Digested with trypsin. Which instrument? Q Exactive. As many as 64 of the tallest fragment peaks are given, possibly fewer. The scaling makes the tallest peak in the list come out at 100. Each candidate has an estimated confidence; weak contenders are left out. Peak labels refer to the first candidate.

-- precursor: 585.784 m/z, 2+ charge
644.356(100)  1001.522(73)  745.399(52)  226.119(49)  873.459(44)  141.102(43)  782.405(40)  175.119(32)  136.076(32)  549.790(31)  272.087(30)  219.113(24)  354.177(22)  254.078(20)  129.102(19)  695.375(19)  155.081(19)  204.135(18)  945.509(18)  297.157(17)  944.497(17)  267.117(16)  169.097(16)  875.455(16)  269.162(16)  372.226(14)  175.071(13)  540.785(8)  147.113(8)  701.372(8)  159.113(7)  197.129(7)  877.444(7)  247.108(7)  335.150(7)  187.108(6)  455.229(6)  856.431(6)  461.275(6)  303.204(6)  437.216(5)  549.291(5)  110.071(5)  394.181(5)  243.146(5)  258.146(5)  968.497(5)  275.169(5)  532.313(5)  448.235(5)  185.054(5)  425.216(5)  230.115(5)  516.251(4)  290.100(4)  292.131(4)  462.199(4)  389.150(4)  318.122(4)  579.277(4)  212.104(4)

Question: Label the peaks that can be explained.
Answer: 147.113 is y1 +K, 204.135 is y2 +G, 303.204 is y3 +V, 461.275 is y5 +SA, 532.313 is y6 +A, 695.375 is y7 +Y, 782.405 is y8 +S, 968.497 is y10 +SV, 290.100 is b3 +DSS, 129.102 is y1-H2O, 187.108 is y2-NH3, 258.146 is y6-NH3++, 185.054 is b2-H2O, 272.087 is b3-H2O, 175.071 is a2, 212.104 is internal ASA-H2O, 230.115 is internal ASA, 136.076 is Y immonium

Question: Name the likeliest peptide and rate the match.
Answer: DSSVSYASAVGK, high
Probably co-isolated: APGAQTPVIC[+57.0215]R, charge 2, m/z 585.31; its peaks: 169.097 is b2, 175.119 is y1, 226.119 is b3, 297.157 is b4, 335.150 is y2, 425.216 is b5, 448.235 is y3, 644.356 is y5, 873.459 is y7, 944.497 is y8, 1001.522 is y9